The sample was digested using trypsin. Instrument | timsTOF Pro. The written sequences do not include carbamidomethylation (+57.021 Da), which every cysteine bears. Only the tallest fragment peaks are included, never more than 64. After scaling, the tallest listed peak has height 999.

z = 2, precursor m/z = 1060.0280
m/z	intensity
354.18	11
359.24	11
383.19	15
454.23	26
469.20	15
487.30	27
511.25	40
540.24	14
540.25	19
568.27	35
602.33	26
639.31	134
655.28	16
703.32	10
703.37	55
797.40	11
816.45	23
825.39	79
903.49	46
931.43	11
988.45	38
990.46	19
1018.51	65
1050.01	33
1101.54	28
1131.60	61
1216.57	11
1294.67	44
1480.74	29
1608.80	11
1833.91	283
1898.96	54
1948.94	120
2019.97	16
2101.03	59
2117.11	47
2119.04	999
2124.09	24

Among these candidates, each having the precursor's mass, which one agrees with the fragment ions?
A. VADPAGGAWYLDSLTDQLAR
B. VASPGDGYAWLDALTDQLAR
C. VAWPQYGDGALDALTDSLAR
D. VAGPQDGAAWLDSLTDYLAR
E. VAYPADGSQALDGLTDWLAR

VADPAGGAWYLDSLTDQLAR, listed as A. How many b and y ions does each candidate match? 23 for A, 7 for B, 3 for C, 4 for D and 3 for E.

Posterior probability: 0.99
Assignments: 359.24 = y3, 487.30 = y4, 602.33 = y5, 703.37 = y6, 816.45 = y7, 903.49 = y8, 1018.51 = y9, 1131.60 = y10, 1294.67 = y11, 1480.74 = y12, 1608.80 = y14, 1833.91 = y17, 1948.94 = y18, 2019.97 = y19, 383.19 = b4, 454.23 = b5, 511.25 = b6, 568.27 = b7, 639.31 = b8, 825.39 = b9, 988.45 = b10, 1101.54 = b11, 1216.57 = b12, 797.40 = a9, 2119.04 = prec, 354.18 = internal PAGGA, 540.25 = internal PAGGAW